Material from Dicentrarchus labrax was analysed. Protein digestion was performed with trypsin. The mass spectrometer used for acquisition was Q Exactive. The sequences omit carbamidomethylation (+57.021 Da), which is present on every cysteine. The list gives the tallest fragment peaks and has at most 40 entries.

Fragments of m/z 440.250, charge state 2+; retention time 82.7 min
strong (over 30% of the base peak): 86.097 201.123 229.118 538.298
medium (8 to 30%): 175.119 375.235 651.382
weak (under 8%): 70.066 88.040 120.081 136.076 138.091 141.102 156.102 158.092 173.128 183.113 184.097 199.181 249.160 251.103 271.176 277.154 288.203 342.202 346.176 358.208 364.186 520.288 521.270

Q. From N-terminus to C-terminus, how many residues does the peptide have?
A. A total of 7 residues.

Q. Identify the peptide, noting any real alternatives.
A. DLLYSIR
Estimated probability: 99%
Lower-ranked matches: n/a

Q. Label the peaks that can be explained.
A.
m/z 175.119: y1+
m/z 288.203: y2+
m/z 375.235: y3+
m/z 538.298: y4+
m/z 651.382: y5+
m/z 229.118: b2+
m/z 342.202: b3+
m/z 158.092: y1-NH3+
m/z 271.176: y2-NH3+
m/z 358.208: y3-NH3+
m/z 520.288: y4-H2O+
m/z 521.270: y4-NH3+
m/z 88.040: a1+
m/z 201.123: a2+
m/z 249.160: int. LY-CO
m/z 251.103: int. YS
m/z 277.154: int. LY
m/z 346.176: int. LYS-H2O
m/z 364.186: int. LYS
m/z 86.097: imm(L/I)
m/z 136.076: imm(Y)

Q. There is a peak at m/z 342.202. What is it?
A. The annotation at m/z 342.202 is b3+, which stands for the first 3 residues (DLL), charge 1+.